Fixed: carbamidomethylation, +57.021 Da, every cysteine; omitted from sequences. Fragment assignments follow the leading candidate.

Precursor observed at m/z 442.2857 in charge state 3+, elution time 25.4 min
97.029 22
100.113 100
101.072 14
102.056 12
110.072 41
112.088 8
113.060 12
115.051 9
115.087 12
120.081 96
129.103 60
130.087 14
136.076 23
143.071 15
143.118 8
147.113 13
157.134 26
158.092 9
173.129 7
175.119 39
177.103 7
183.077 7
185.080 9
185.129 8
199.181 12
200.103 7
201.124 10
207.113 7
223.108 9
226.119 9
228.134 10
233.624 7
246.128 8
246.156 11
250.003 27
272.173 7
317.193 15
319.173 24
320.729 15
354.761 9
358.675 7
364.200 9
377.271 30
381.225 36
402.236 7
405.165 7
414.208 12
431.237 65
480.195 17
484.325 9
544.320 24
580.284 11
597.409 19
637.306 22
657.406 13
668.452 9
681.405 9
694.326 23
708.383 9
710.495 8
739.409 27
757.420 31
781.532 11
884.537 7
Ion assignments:
ion	m/z
y1 +R	175.119
y2 +A	246.156
y3 +A	317.193
y4 +N	431.237
y5 +I	544.320
y6 +L	657.406
y9 +GGI	884.537
b2 +AI	185.129
b7	668.452
b8 +L	781.532
y1-NH3	158.092
y4-NH3	414.208
a2	157.134
GGI internal	228.134
imm R-NH3	112.088
Top candidate: AIKKGGILINAAR (high, 99%)
Elemental formula: C59H109N19O15 | Calculated mass: 1323.8351 Da | Matched intensity: 23% | Cleavages seen: 8 of 12 | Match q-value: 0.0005 | Stretches of unproven order: A1-I2, G5-I7
Looks chimeric with: HGGGGGGFGGGGFGSR (3+, m/z 440.86): y3 319.173, b7 480.195, y6 580.284, y7 637.306, y8 694.326

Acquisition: Enzymatic digestion was performed using trypsin. MS/MS on Q Exactive HF, fragmentation by HCD.